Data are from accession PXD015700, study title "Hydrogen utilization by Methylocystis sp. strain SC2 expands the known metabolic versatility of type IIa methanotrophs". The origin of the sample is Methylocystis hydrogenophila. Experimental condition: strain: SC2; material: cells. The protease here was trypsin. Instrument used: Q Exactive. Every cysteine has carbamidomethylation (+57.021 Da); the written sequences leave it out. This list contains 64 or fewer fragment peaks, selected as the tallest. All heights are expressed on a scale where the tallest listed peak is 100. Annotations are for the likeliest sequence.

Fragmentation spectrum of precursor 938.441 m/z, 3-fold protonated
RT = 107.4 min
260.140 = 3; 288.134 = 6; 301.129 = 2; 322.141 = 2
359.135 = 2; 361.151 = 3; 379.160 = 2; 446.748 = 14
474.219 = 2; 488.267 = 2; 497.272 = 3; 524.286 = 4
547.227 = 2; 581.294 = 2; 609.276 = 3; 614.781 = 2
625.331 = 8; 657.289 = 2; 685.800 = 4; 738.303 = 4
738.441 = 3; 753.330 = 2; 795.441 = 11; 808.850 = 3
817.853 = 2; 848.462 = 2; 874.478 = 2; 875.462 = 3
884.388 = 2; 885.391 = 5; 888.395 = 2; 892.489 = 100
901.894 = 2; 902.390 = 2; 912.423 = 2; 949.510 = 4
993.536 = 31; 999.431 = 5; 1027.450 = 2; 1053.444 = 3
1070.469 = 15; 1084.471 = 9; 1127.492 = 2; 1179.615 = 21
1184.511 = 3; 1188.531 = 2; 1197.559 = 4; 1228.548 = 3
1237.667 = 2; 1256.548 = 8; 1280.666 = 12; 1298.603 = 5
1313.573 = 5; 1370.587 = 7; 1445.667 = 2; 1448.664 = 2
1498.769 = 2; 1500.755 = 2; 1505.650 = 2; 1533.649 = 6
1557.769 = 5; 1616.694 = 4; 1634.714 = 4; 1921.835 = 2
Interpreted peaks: {"524.29": "y4+", "625.33": "y5+", "795.44": "y7+", "892.49": "y8+", "446.75": "y8++", "993.54": "y9+", "497.27": "y9++", "1179.62": "y10+", "1280.67": "y11+", "1500.76": "y13+", "1557.77": "y14+", "359.14": "b3+", "609.28": "b5+", "885.39": "b7+", "999.43": "b8+", "1070.47": "b9+", "1256.55": "b10+", "1313.57": "b11+", "657.29": "b11++", "1370.59": "b12+", "685.80": "b12++", "1533.65": "b13+", "1634.71": "b14+", "817.85": "b14++", "1921.84": "b16+", "874.48": "y8-H2O+", "875.46": "y8-NH3+", "488.27": "y9-H2O++", "1053.44": "b9-NH3+", "1616.69": "b14-H2O+", "808.85": "b14-H2O++", "901.89": "b15-H2O++", "1228.55": "a10+", "260.14": "internal-TW-CO", "288.13": "internal-TW", "301.13": "internal-WGG", "322.14": "internal-GYT", "379.16": "internal-GGYT", "902.39": "b15-H2O++ 13C"}
Ranking:
- WGDLHEFNAWGGYTWTPGLTTTFR (prob. 99%)
Modified residues: none; Molecular formula: C133H177N33O36; Monoisotopic mass: 2812.3034 Da; Explained intensity: 83%; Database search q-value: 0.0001